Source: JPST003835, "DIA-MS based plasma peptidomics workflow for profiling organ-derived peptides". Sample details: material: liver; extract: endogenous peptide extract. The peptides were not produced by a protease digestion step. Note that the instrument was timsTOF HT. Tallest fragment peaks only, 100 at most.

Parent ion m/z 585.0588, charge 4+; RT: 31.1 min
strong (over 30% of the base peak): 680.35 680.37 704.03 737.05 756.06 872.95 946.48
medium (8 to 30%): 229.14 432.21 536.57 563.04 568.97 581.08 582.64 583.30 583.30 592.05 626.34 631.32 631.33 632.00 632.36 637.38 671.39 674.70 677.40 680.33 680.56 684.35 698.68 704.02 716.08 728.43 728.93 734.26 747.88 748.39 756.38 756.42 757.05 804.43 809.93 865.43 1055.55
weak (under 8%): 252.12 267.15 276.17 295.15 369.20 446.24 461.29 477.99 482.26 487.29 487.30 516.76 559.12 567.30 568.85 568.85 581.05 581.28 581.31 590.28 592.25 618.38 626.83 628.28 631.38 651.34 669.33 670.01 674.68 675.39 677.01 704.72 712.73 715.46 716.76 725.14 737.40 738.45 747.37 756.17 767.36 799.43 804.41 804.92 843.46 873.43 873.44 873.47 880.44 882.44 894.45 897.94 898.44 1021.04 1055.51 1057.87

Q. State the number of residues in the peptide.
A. It contains 20 residues.

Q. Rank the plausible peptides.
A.
  AGVAFFHLQDYDRARHHLLA: confident

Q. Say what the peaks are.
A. 446.24 -> b5 | 487.29 -> y8++ | 567.30 -> y19++++ | 583.30 -> b15+++ | 626.34 -> y10++ | 631.33 -> y15+++ | 674.68 -> b17+++ | 680.35 -> y16+++ | 704.03 -> y17+++ | 737.05 -> y18+++ | 747.88 -> y12++ | 748.39 -> y12++ 13C | 756.06 -> y19+++ | 804.43 -> y13++ | 843.46 -> b8 | 865.43 -> b15-H2O++ | 872.95 -> y14++ | 946.48 -> y15++ | 1055.55 -> y17++